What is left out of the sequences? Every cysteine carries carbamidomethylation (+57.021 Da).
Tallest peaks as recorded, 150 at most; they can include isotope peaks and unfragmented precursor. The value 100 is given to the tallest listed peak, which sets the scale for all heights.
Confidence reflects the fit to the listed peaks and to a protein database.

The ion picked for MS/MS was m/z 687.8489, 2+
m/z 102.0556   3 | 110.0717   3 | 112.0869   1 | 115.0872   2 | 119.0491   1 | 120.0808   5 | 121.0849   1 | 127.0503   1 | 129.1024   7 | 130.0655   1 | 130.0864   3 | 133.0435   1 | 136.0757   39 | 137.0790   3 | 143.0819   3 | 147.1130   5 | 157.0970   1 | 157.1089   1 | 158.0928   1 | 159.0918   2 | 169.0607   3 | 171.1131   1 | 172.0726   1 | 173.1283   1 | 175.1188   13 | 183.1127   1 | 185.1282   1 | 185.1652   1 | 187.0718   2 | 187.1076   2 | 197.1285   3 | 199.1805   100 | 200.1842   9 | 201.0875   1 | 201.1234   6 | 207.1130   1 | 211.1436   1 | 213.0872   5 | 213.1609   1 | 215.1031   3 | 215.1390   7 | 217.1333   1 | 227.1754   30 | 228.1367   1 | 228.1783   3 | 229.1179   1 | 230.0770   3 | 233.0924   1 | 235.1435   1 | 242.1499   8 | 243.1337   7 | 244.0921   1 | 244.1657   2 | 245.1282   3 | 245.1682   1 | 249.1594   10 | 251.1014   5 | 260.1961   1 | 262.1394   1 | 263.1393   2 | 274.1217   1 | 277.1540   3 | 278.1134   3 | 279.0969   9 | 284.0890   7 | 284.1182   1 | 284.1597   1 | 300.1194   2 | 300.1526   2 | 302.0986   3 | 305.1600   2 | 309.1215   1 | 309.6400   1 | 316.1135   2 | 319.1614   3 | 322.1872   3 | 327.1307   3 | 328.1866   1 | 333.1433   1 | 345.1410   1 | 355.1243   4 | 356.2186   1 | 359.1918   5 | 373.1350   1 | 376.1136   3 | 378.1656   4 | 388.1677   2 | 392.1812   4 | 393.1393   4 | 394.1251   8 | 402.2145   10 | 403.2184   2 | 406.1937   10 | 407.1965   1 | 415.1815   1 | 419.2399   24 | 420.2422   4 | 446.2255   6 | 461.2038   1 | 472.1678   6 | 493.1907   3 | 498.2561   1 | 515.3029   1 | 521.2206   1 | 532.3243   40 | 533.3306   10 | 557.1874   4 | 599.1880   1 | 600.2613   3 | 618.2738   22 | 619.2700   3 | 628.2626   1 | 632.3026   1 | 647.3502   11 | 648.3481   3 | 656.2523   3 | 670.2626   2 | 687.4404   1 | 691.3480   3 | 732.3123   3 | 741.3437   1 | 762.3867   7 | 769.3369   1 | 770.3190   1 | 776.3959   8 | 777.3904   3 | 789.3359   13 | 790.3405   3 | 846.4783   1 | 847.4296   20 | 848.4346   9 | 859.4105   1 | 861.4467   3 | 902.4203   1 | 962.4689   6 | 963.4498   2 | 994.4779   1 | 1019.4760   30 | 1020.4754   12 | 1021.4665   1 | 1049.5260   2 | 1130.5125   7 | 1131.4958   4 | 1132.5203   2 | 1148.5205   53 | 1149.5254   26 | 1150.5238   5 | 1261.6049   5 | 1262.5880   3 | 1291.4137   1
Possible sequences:
* IIEGDAEDLPFR, 99%
Intensity explained: 61%
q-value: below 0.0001
Neutral mass: 1373.683 Da
Identified fragments:
mz,ion
102.06,imm(E)
112.09,imm(R-NH3)
120.08,imm(F)
121.08,imm(F) iso1
157.11,y1-H2O
158.09,y1-NH3
169.06,internal EG-H2O
175.12,y1
187.07,internal EG
199.18,a2
200.18,a2 iso1
201.09,internal AE
201.12,internal DL-CO
211.14,internal LP
215.14,internal IE-CO
217.13,internal PF-CO
227.18,b2
228.18,b2 iso1
229.12,internal DL
243.13,internal IE
244.09,internal GDA
245.13,internal PF
284.09,internal EGD-H2O
300.15,internal IEG
302.10,internal EGD
305.16,y2-NH3
316.11,internal DAE
322.19,y2
356.22,b3
373.14,internal EGDA
402.21,y3-NH3
403.22,y3-NH3 iso1
415.18,internal IEGD
419.24,y3
420.24,y3 iso1
515.30,y4-NH3
532.32,y4
533.33,y4 iso1
647.35,y5
648.35,y5 iso1
776.40,y6
847.43,y7
848.43,y7 iso1
1019.48,y9
1020.48,y9 iso1
1130.51,y10-H2O
1131.50,y10-NH3
1148.52,y10
1149.53,y10 iso1
1150.52,y10 iso2
1261.60,y11

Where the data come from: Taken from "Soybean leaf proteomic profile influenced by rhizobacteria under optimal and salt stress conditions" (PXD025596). Derived from Glycine max. Sample details: material: leaf; setting: growth chamber, vermiculite; time: 28 days after planting. The proteins were cleaved with trypsin. MS instrument: Q Exactive HF.